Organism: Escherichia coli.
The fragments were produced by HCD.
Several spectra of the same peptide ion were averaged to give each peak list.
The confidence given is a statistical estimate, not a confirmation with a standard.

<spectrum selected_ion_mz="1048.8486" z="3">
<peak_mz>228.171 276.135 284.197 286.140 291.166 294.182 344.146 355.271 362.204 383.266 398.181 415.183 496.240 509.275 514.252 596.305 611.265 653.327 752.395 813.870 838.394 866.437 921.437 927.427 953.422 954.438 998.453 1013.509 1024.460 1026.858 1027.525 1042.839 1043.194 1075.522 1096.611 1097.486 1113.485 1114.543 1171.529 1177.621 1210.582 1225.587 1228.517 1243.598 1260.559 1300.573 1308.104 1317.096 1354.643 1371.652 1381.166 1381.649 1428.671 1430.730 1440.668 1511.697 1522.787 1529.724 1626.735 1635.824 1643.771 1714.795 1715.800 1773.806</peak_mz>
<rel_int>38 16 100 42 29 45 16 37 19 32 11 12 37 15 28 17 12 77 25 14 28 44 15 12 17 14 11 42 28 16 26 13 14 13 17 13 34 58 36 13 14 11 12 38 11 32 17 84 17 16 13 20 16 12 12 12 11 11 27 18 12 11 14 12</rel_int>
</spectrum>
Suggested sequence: LGIVKPWNSTWF[+0.9840]ANTKEFADNLDSDFK (confidence 0.99)
Modifications: deamidation on F12; Intensity explained: 40%; Protein: Small ribosomal subunit protein uS3 (rpsC, P0A7V3); Residues: 12-38; Protein's organism: Escherichia coli
Matched peaks:
- 284.197: b3
- 294.182: y2
- 355.271: a4
- 383.266: b4
- 398.181: int PWN
- 496.240: y4
- 611.265: y5
- 813.870: y14-NH3^2
- 838.394: y7
- 953.422: y8
- 954.438: y8 iso1
- 1024.460: y9
- 1042.839: p-H2O^3
- 1096.611: b10
- 1171.529: y10
- 1260.559: y21-NH3^2
- 1300.573: y11
- 1381.649: y23^2
- 1428.671: y12
- 1511.697: y13-H2O
- 1529.724: y13
- 1626.735: y14-NH3
- 1643.771: y14
- 1714.795: y15
- 1715.800: y15 iso1